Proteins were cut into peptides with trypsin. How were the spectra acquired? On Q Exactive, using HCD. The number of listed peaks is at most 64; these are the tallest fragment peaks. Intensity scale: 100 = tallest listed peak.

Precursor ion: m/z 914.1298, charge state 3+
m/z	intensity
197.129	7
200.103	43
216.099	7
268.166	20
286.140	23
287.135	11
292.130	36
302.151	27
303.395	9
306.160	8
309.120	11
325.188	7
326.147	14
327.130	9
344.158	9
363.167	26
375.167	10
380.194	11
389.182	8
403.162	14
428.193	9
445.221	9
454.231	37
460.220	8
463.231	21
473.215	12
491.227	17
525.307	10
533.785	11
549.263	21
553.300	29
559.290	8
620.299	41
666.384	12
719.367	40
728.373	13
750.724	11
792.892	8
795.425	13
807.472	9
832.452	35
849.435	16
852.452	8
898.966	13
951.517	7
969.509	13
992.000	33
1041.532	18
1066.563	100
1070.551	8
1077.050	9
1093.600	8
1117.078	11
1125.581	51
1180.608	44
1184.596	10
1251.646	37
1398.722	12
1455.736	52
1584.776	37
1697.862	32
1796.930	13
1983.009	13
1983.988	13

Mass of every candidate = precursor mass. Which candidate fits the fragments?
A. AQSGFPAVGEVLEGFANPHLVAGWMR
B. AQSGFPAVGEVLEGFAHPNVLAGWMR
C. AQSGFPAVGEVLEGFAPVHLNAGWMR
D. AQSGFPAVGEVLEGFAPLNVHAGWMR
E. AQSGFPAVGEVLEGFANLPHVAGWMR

The answer is A. How many b and y ions does each candidate match? 28 for A, 24 for B, 23 for C, 24 for D and 26 for E.

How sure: firm
Assignments:
200.10 → b2
216.10 → internal QS
268.17 → internal PAV
286.14 → internal VGE
287.14 → b3
292.13 → internal SGF
302.15 → internal GFP
306.16 → y2
325.19 → internal PAVG
326.15 → b4-H2O
327.13 → b4-NH3
344.16 → b4
389.18 → internal SGFP
454.23 → internal PAVGE
463.23 → a5
473.22 → b5-H2O
491.23 → b5
533.79 → y9++
549.26 → y4
553.30 → internal PAVGEV
620.30 → y5
719.37 → y6
728.37 → y13++
792.89 → y14++
832.45 → y7
849.44 → y15++
898.97 → y16++
969.51 → y8
992.00 → y18++
1041.53 → y19++
1066.56 → y9
1077.05 → y20++
1117.08 → y21-NH3++
1125.58 → y21++
1180.61 → y10
1251.65 → y11
1398.72 → y12
1455.74 → y13
1584.78 → y14
1697.86 → y15
1796.93 → y16
1983.01 → y18